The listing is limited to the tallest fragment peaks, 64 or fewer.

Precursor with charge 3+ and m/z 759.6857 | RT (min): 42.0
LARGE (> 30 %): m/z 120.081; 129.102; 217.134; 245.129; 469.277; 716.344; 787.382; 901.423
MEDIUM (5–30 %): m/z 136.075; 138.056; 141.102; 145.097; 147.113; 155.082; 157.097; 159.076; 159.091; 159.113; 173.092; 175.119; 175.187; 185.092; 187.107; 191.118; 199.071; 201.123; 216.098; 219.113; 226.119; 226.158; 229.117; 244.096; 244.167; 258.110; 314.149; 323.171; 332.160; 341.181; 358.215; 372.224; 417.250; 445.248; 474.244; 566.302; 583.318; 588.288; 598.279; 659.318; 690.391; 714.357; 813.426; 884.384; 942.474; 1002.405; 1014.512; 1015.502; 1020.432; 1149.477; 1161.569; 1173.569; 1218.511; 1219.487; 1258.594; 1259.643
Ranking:
1. FADGREETNESVEVMNPPQK | 0.99
Formula: C95H149N27O36S; Calculated mass: 2276.0379 Da; Bond coverage: 10 of 19; Protein: Uncharacterized protein (ALT_6247, A0AAN4PLF7)
Identified fragments:
120.081	Imm-F
129.102	y1-H2O
147.113	y1
191.118	a2
219.113	b2
323.171	int PPQ
372.224	y3
469.277	y4
566.302	y5-NH3
583.318	y5
714.357	y6
813.426	y7
942.474	y8
1020.432	b9
1149.477	b10
1218.511	b11-H2O
1219.487	b11-NH3
Another precursor seems to contribute: TASPFLNAGANGNGAR, charge 2, m/z 759.38; its peaks: b2 173.092, y1 175.119, y5 474.244, y6 588.288, y7 659.318, y8 716.344, y9 787.382, y10 901.423, y11 1014.512, y12 1161.569

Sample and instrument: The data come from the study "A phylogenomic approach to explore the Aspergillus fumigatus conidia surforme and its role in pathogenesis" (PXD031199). The sample: material: conidial surface peptides (trypsin shaving); medium: potato dextrose agar. Cleaved with trypsin. The instrument used was Q Exactive HF.